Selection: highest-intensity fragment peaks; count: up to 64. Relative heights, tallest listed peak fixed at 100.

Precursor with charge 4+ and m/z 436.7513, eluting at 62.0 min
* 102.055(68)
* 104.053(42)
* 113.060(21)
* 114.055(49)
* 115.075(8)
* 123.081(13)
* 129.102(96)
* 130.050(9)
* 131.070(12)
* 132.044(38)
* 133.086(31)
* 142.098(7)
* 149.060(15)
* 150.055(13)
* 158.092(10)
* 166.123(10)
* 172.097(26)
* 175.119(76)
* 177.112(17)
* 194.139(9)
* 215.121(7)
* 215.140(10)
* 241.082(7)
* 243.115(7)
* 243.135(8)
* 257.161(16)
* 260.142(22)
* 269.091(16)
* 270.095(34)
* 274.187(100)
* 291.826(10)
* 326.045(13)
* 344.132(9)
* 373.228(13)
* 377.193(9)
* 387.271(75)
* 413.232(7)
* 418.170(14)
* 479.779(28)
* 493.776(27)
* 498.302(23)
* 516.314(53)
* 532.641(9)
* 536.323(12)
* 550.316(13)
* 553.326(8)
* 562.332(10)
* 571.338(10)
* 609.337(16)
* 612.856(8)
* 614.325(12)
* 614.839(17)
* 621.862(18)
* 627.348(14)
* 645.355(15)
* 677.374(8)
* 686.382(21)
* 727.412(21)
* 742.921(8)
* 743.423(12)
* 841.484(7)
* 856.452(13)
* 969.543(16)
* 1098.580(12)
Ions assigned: 175.119 [y1]; 274.187 [y2]; 387.271 [y3]; 194.139 [y3 2+]; 516.314 [y4]; 645.355 [y5]; 571.338 [y9 2+]; 621.862 [y10 2+]; 686.382 [y11 2+]; 742.921 [y12 2+]; 260.142 [b2]; 373.228 [b3]; 291.826 [b7 3+]; 493.776 [b8 2+]; 550.316 [b9 2+]; 614.839 [b10 2+]; 158.092 [y1-NH3]; 257.161 [y2-NH3]; 498.302 [y4-H2O]; 627.348 [y5-H2O]; 562.332 [y9-H2O 2+]; 612.856 [y10-H2O 2+]; 677.374 [y11-H2O 2+]; 243.115 [b2-NH3]; 215.140 [int. IE-CO]; 243.135 [int. IE]; 102.055 [imm. E]; 104.053 [imm. M]; 743.423 [y12 2+ isotope]
Top hit: MKIETNRLLEELVR (0.99)
Chemical formula: C75H134N22O23S
Mass error: +2.8 ppm
Intensity explained: 53%
From protein: Mitogen-activated protein kinase kinase kinase 5 (MAP3K5, Q99683)
Residues: 1248-1261
Residues whose order the peaks leave open: M1-K2, N6-R7

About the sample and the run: This sample is of Homo sapiens origin. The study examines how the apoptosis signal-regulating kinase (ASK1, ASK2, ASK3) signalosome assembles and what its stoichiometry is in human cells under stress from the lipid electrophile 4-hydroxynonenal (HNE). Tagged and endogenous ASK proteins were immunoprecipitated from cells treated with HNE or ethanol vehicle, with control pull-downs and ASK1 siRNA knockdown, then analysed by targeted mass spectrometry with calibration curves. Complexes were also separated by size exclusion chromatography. Conditions of this sample: tag: TAP. Cleaved with trypsin. Tandem mass spectra were obtained by HCD.